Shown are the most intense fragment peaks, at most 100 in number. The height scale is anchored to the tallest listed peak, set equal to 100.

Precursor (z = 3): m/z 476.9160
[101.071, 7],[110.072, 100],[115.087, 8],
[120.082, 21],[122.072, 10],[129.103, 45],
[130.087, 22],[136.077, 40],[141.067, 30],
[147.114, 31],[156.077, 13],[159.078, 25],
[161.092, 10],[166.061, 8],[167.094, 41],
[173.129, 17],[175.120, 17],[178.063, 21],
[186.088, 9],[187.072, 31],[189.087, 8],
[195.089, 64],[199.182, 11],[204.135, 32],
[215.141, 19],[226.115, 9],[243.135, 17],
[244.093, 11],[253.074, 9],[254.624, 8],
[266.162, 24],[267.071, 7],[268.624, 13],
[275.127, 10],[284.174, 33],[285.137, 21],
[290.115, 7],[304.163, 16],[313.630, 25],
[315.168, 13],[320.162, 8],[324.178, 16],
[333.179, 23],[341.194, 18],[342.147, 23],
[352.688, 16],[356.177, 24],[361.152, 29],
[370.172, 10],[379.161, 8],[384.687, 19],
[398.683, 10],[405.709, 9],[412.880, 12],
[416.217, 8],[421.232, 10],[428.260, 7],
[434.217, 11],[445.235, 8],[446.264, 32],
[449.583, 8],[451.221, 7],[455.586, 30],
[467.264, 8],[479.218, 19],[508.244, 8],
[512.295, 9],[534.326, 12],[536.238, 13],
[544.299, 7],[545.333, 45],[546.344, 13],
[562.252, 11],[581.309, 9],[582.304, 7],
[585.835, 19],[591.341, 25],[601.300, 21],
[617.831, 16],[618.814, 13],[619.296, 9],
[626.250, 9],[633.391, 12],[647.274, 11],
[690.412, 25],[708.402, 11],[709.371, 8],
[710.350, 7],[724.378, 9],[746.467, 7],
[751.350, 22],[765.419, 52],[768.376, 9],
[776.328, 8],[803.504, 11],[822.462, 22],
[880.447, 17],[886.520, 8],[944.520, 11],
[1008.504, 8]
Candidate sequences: no reliable match
Precursor neutral mass: 1427.726 Da

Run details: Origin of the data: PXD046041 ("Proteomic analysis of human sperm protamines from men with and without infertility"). Species: Homo sapiens. Recorded for this sample: material: sperm; extract: acid-extracted protamines, gel bands of protamine 1 and 2. Digest: trypsin. For these measurements the instrument was Orbitrap Fusion Lumos.